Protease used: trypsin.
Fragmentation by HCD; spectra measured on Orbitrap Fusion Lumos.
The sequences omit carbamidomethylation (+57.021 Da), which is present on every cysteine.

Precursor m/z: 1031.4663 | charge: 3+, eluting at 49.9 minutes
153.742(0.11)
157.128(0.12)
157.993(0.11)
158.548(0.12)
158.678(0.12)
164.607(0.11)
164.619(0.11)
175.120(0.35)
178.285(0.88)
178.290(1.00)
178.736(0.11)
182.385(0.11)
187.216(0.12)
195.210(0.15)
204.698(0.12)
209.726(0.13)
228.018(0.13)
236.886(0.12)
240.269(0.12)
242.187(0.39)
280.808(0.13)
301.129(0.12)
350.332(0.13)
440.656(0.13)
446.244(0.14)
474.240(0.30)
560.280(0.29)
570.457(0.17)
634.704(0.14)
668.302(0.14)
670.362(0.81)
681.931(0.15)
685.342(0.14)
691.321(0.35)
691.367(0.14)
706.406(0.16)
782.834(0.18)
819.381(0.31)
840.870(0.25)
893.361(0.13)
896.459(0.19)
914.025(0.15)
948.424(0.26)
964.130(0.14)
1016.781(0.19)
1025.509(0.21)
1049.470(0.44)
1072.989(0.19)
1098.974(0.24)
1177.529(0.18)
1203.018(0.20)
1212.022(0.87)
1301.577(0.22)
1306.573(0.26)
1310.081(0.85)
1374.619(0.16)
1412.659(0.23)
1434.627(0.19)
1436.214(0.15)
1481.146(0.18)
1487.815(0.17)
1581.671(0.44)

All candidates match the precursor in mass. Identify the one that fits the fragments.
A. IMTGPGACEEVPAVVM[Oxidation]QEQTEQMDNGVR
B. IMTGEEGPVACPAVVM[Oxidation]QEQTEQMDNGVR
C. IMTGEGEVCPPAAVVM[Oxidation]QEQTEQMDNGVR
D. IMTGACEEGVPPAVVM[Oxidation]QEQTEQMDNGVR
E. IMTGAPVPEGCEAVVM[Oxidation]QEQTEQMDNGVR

The answer is E. Matched b and y fragment ions: 12 for A, 12 for B, 12 for C, 14 for D and 18 for E.

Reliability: 0.99
Fragment assignments: 1212.02 = y21 2+, 1310.08 = y23 2+, 670.36 = b7, 1049.47 = y9, 1581.67 = y13, 175.12 = y1, 691.32 = y6, 819.38 = y7, 474.24 = b5, 560.28 = y5, 1306.57 = y11, 948.42 = y8, 840.87 = y14 2+, 1098.97 = y19 2+, 1412.66 = b14, 1301.58 = y23-NH3 2+, 1203.02 = y21-H2O 2+, 1434.63 = y12, 896.46 = b9, 1177.53 = y10, 1481.15 = y27-H2O 2+, 446.24 = a5